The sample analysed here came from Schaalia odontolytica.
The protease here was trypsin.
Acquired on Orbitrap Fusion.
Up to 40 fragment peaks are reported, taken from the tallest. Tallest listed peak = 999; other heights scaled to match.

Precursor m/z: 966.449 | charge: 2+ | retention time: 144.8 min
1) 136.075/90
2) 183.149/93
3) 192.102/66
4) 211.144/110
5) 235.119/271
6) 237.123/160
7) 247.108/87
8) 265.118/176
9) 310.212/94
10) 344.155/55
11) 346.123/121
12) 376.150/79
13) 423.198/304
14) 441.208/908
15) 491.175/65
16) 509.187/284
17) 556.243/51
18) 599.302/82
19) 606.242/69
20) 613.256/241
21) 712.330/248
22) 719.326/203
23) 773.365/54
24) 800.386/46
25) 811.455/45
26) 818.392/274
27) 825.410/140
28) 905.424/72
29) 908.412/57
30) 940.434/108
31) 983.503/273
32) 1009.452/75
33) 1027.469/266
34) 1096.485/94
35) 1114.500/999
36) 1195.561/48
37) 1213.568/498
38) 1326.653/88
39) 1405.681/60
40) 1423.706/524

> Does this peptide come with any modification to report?
No, none to report.

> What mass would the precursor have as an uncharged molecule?
Take the m/z, subtract 1.00728, multiply what remains by 2, and you get 1930.883 Da.

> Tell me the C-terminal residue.
Serine, written S.

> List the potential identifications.
YTEDPIVSSDIVGDPHTS - 0.99

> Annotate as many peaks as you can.
- y(3), 344.155
- y(4), 441.208
- y(6), 613.256
- y(7), 712.330
- y(8), 825.410
- y(9), 940.434
- y(10), 1027.469
- y(11), 1114.500
- y(12), 1213.568
- y(13), 1326.653
- y(14), 1423.706
- b(2), 265.118
- b(4), 509.187
- b(5), 606.242
- b(6), 719.326
- b(7), 818.392
- b(8), 905.424
- y(4)-H2O, 423.198
- y(10)-H2O, 1009.452
- y(11)-H2O, 1096.485
- y(12)-H2O, 1195.561
- b(2)-H2O, 247.108
- b(3)-H2O, 376.150
- b(4)-H2O, 491.175
- b(7)-H2O, 800.386
- a(2), 237.123
- internal PI-CO, 183.149
- internal PI, 211.144
- internal PH, 235.119
- internal PIV, 310.212
- internal TED, 346.123
- internal PIVSSD, 599.302
- Imm-Y, 136.075